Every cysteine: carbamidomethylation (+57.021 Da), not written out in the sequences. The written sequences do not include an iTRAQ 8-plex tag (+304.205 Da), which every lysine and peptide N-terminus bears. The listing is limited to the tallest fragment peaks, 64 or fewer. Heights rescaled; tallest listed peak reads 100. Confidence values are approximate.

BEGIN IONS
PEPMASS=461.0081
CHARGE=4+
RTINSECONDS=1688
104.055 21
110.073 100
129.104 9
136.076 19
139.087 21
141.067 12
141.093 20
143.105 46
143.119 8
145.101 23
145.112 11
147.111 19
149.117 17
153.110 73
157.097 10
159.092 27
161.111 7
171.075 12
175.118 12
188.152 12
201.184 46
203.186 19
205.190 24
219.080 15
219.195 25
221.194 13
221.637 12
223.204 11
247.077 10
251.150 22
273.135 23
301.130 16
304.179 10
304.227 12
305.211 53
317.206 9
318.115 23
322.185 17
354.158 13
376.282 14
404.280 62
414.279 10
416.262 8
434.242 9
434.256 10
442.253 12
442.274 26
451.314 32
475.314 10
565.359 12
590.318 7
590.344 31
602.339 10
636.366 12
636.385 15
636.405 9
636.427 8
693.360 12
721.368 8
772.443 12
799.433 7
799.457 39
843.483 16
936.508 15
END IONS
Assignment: VADMALHYANK
Confidence in the match: firm
Modifications: only the fixed ones; Molecular formula: C68[13C]14H133N21[15N]2O22S; Calculated mass: 1840.0127 Da; Precursor error: -5.1 ppm; Matched intensity: 34%; Cleavages seen: 8 of 10; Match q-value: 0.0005; From protein: T-complex protein 1 subunit theta (CCT8, A0ABI7Y1X6); Position in protein: 297-307; Taxon: Felis catus; Residues whose order the peaks leave open: M4-L6
Annotation:
y1	451.314
y2	565.359
y3	636.405
y4	799.457
y5	936.508
b1	404.280
b2	475.314
b3	590.344
a1	376.282
internal ALH	322.185
Imm-M	104.055
Imm-H	110.073
Imm-Y	136.076
cleaved tag	305.211

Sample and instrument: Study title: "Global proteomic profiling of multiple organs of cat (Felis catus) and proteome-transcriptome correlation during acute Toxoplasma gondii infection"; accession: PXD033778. In terms of species, the sample is from Felis catus. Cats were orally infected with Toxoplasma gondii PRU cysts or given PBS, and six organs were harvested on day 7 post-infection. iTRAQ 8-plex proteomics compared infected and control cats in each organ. Recorded for this sample: time: 7 days post-infection. The protease here was trypsin. The data come from TripleTOF 5600.